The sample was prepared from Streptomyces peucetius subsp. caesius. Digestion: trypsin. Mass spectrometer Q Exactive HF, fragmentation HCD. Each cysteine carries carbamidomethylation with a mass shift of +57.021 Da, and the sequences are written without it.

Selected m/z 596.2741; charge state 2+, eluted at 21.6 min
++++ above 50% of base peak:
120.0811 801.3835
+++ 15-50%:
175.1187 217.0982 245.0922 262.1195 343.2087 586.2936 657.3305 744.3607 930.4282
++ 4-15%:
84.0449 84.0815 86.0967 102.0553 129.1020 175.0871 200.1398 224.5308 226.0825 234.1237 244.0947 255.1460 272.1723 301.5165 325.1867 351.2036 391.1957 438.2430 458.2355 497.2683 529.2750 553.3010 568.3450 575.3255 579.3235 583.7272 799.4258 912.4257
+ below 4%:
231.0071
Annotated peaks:
m/z 175.12: y1+ +R
m/z 272.17: y2+ +P
m/z 343.21: y3+ +A
m/z 458.24: y4+ +D
m/z 529.28: y5+ +A
m/z 586.29: y6+ +G
m/z 657.33: y7+ +A
m/z 744.36: y8+ +S
m/z 801.38: y9+ +G
m/z 930.43: y10+ +E
m/z 262.12: b2+ +FN
m/z 255.15: y2-NH3+
m/z 245.09: b2-NH3+
m/z 234.12: a2+
m/z 226.08: internal NE-H2O
m/z 244.09: internal NE
m/z 84.04: imm. E-H2O
m/z 102.06: imm. E
m/z 120.08: imm. F
Matches: {"FNEGSAGADAPR": 0.99}
Modifications: none; Calculated mass: 1190.5316 Da; Error: +1.7 ppm; Explained intensity: 75%; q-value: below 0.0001; Taxon: Streptomyces peucetius; Observed mass: 1190.534 Da